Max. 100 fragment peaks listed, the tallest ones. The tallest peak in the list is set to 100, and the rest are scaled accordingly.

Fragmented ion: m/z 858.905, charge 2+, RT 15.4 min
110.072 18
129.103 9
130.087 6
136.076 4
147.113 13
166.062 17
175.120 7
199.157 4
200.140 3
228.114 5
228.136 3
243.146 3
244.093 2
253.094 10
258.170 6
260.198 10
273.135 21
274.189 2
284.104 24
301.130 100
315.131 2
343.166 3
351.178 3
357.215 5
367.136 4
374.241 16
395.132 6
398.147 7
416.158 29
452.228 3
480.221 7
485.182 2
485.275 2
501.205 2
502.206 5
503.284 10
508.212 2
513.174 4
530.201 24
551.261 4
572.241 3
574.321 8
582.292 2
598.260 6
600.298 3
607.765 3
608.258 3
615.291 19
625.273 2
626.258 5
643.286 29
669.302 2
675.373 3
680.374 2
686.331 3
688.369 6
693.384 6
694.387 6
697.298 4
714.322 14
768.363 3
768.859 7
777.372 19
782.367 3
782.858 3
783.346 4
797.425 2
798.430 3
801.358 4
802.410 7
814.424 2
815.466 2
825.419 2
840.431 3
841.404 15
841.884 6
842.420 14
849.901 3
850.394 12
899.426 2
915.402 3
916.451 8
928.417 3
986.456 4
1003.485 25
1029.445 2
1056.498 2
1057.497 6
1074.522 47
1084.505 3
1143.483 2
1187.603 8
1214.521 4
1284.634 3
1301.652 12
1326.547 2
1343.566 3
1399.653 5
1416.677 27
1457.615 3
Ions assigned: 147.113 = y1 +K, 260.198 = y2 +L, 374.241 = y3 +N, 503.284 = y4 +E, 574.321 = y5 +A, 688.369 = y6 +N, 802.410 = y7 +N, 916.451 = y8 +N, 1003.485 = y9 +S, 1074.522 = y10 +A, 1187.603 = y11 +I, 1301.652 = y12 +N, 1416.677 = y13 +D, 777.372 = y14^2 +H, 301.130 = b2 +YH, 416.158 = b3 +D, 530.201 = b4 +N, 643.286 = b5 +I, 714.322 = b6 +A, 801.358 = b7 +S, 915.402 = b8 +N, 1029.445 = b9 +N, 1143.483 = b10 +N, 572.241 = b10^2, 1214.521 = b11 +A, 607.765 = b11^2, 1343.566 = b12 +E, 1457.615 = b13 +N, 129.103 = y1-H2O, 130.087 = y1-NH3, 357.215 = y3-NH3, 485.275 = y4-H2O, 899.426 = y8-NH3, 986.456 = y9-NH3, 1057.497 = y10-NH3, 1284.634 = y12-NH3, 1399.653 = y13-NH3, 768.363 = y14-H2O^2, 768.859 = y14-NH3^2, 398.147 = b3-H2O, 513.174 = b4-NH3, 625.273 = b5-H2O, 626.258 = b5-NH3, 697.298 = b6-NH3, 783.346 = b7-H2O, 1326.547 = b12-NH3, 273.135 = a2, 502.206 = a4, 615.291 = a5, 686.331 = a6, 849.901 = parent-H2O^2, 850.394 = parent-NH3^2, 200.140 = internal-NI-CO, 228.136 = internal-NI, 244.093 = internal-EN, 253.094 = internal-HD, 315.131 = internal-NAE, 367.136 = internal-HDN, 480.221 = internal-HDNI, 110.072 = imm H, 136.076 = imm Y
Assignment: YHDNIASNNNAENLK (0.99)
Chemical formula: C71H109N23O27
Calculated mass: 1715.7863 Da
Explained intensity: 77%
Bond coverage: 14 of 14

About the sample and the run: Protease for the digest: trypsin. Peptides were fragmented with HCD and the spectra were recorded on Q Exactive HF-X.